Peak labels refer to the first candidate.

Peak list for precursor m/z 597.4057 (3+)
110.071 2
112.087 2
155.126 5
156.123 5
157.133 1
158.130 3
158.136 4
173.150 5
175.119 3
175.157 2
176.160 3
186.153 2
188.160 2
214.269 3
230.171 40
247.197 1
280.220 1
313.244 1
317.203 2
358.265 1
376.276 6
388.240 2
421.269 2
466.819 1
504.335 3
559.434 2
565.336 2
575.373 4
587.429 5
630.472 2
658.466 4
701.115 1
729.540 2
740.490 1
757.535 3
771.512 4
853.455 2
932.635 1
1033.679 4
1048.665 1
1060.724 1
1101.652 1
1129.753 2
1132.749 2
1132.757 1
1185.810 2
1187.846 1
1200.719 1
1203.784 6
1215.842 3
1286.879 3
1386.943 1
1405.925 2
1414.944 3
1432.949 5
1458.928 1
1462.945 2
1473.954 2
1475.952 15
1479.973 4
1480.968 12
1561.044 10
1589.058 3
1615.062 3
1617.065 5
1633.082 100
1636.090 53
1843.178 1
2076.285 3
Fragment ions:
376.276,y1 +K[TMT6plex]
504.335,y2 +Q
575.373,y3 +A
932.635,y4 +K[TMT6plex]
466.819,y4 2+
1033.679,y5 +T
1132.749,y6 +V
1203.784,y7 +A
587.429,b1 +[TMT6plex]-K[TMT6plex]
658.466,b2 +A
757.535,b3 +V
1215.842,b5 +TK[TMT6plex]
1286.879,b6 +A
1414.944,b7 +Q
358.265,y1-H2O
559.434,a1
630.472,a2
729.540,a3
1187.846,a5
1386.943,a7
230.171,whole tag
Shortlist:
1) [TMT6plex]-K[TMT6plex]AVTK[TMT6plex]AQK[TMT6plex] (90%)
Modifications: a TMT 6/10/11-plex tag on the N-terminus, a TMT 6/10/11-plex tag on K1, a TMT 6/10/11-plex tag on K5 and a TMT 6/10/11-plex tag on K8 | Molecular formula: C70[13C]16H152N16[15N]4O19 | Calculated monoisotopic mass: 1789.1961 Da | Error: -0.5 ppm | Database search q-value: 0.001 | Residues the ladder does not order: none

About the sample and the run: The sample analysed here came from Homo sapiens. Conditions of this sample: strain: iPSC line with NKX2-1 GFP and SFTPC tdTomato reporters; material: iPSC-derived alveolar epithelial type 2 cells; genotype: doxycycline-inducible KRAS G12D in AAVS1; extract: phosphopeptide enrichment; tmt mix: doxycycline vs vehicle. The enzyme used for digestion was trypsin. For these measurements the instrument was Q Exactive HF-X. Peaks come from MaxQuant's processed lists, in which most multiply charged fragments are given as 1+.